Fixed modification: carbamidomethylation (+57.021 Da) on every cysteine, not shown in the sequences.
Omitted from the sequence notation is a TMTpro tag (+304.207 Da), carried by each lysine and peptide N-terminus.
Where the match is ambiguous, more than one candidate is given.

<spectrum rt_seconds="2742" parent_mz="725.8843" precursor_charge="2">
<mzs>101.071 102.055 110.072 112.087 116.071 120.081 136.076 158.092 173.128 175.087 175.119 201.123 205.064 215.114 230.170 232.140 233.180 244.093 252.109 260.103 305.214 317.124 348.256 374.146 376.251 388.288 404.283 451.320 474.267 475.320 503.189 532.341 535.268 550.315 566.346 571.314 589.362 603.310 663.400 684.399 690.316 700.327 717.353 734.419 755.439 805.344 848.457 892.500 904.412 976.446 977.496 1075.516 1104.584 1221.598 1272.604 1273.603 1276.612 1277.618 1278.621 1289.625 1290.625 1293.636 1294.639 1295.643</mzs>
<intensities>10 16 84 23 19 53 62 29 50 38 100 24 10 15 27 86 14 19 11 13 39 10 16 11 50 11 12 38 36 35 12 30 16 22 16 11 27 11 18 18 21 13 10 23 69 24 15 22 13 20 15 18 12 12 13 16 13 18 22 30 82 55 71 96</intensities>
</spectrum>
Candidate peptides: {"AVGW(ox)NELEGR": "high"}
PTMs: oxidation on W4
Formula: C57[13C]7H100N16[15N]2O20
Precursor mass error: +0.3 ppm
Matched intensity: 34%
Bond coverage: 8 of 9
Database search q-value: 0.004
Observed mass: 1449.754 Da
Order not shown by the fragments: L7-E8
Ions assigned: 175.119 -> y1; 232.140 -> y2; 376.251 -> b1; 305.214 -> tag ion; 474.267 -> y4; 475.320 -> b2; 532.341 -> b3; 158.092 -> y1-NH3; 734.419 -> b4; 112.087 -> imm(R-NH3); 976.446 -> y8; 1075.516 -> y9; 348.256 -> a1; 102.055 -> imm(E); 977.496 -> b6; 215.114 -> y2-NH3; 848.457 -> b5; 700.327 -> y6-NH3; 503.189 -> internal GW(ox)NE; 374.146 -> internal GW(ox)N; 603.310 -> y5; 717.353 -> y6

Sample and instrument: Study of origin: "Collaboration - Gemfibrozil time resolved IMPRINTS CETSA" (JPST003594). The biological source of the sample is Homo sapiens. Experimental condition: strain: PC3; fraction: 5. Digested with trypsin. Measured on Q Exactive (HCD).